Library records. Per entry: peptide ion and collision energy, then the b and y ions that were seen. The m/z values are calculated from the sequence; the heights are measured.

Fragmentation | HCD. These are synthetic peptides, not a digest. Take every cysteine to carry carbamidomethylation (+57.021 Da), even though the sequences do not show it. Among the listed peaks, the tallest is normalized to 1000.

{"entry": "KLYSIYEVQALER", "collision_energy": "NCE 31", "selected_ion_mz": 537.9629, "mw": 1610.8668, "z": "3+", "masses": [175.12,209.13,242.19,244.65,304.16,308.67,358.21,384.72,405.25,417.25,449.24,488.28,492.28,598.32,605.37,616.34,715.41,768.43,844.45,897.47,996.54,1007.52], "heights": [210,30,30,20,180,50,50,20,70,370,40,1000,60,100,480,950,290,210,120,430,80,30], "ion": ["y1+","y3++","b2+","y4++","y2+","y5++","y6++","b6++","b3+","y3+","b7++","y4+","b4+","b10++","b5+","y5+","y6+","b6+","y7+","b7+","b8+","y8+"]}

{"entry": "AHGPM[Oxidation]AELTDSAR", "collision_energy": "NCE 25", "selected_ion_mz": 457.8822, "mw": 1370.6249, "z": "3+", "masses": [175.12,209.10,246.16,255.61,266.12,275.14,291.13,331.68,333.19,355.65,412.19,448.22,462.72,510.21,549.26,581.25,662.35,710.29,791.39,823.38,862.43], "heights": [60,100,30,50,40,80,90,60,310,220,50,470,60,190,1000,240,580,540,80,120,60], "ion": ["y1+","b2+","y2+","b5++","b3+","y5++","b6++","y6++","y3+","b7++","b8++","y4+","b9++","b5+","y5+","b6+","y6+","b7+","y7+","b8+","y8+"]}

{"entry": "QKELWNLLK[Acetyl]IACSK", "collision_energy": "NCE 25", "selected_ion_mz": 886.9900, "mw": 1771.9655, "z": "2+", "masses": [147.11,234.14,257.16,386.20,394.18,465.21,499.29,578.30,685.37,748.40,813.94,822.96,861.49,912.49,974.57,1025.58,1088.61,1195.68,1274.69,1308.77,1379.80,1387.78,1516.82], "heights": [50,240,60,320,410,740,250,490,150,570,60,220,580,70,340,170,890,210,1000,260,160,450,600], "ion": ["y1+","y2+","b2+","b3+","y3+","y4+","b4+","y5+","b5+","y6+","b13++","y13++","y7+","b7+","y8+","b8+","y9+","b9+","y10+","b10+","b11+","y11+","y12+"]}

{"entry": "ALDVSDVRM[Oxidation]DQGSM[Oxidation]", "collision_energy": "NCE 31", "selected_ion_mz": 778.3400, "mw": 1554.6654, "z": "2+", "masses": [166.05,185.13,253.09,300.16,310.11,399.22,438.17,486.26,579.23,601.28,628.77,700.35,856.33,856.45,955.40,1003.49,1070.42,1118.51,1157.46,1246.57,1256.52,1303.59,1371.55,1390.63], "heights": [500,310,280,1000,210,110,40,50,40,70,40,30,200,40,150,30,170,100,470,170,90,120,160,80], "ion": ["y1+","b2+","y2+","b3+","y3+","b4+","y4+","b5+","y10++","b6+","y11++","b7+","y7+","b8+","y8+","b9+","y9+","b10+","y10+","b11+","y11+","b12+","y12+","b13+"]}